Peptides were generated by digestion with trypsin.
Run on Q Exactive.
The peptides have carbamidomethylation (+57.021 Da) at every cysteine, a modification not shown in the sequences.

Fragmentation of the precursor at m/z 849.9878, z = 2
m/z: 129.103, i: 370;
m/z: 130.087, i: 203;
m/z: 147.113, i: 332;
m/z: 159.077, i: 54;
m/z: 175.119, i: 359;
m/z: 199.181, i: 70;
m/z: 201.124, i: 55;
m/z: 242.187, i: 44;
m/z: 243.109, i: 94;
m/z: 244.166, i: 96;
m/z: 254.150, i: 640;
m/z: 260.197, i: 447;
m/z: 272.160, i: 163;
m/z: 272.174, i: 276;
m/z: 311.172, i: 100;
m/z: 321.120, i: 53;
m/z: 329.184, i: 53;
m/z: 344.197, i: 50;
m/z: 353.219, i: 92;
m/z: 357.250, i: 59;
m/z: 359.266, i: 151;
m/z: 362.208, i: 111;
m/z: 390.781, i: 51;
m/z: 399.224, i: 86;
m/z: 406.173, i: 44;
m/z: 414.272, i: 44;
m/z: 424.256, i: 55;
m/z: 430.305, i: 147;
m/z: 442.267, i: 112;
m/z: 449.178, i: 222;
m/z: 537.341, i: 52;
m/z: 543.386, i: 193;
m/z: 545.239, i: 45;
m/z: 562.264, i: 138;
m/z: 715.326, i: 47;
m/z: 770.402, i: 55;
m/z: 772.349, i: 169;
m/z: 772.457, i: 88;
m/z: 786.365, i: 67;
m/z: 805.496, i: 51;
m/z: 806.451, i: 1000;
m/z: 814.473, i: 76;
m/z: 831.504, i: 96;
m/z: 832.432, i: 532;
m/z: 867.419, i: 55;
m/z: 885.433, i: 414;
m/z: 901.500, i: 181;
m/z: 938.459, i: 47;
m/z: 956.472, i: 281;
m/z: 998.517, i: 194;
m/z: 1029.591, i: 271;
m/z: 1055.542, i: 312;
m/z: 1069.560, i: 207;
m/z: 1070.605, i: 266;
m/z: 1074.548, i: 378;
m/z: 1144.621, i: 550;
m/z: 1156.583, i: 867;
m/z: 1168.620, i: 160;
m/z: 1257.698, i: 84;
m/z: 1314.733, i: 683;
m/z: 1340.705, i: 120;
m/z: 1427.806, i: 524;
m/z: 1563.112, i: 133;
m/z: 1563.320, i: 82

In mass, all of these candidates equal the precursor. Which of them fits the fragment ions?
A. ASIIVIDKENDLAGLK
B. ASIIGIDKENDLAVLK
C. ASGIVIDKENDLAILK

Result: B, ASIIGIDKENDLAVLK.

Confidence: confident, 99%
Fragment annotation: 129.103 -> y1-H2O+, 130.087 -> y1-NH3+, 147.113 -> y1+, 159.077 -> b2+, 201.124 -> SI internal, 242.187 -> y2-H2O+, 244.166 -> a3+, 254.150 -> b3-H2O+, 260.197 -> y2+, 272.160 -> b3+, 359.266 -> y3+, 399.224 -> IGID internal, 414.272 -> a5+, 424.256 -> b5-H2O+, 430.305 -> y4+, 442.267 -> b5+, 537.341 -> b6-H2O+, 543.386 -> y5+, 772.457 -> y7+, 814.473 -> y15++, 901.500 -> y8+, 1029.591 -> y9+, 1144.621 -> y10+, 1156.583 -> b11+, 1257.698 -> y11+, 1314.733 -> y12+, 1340.705 -> b13+, 1427.806 -> y13+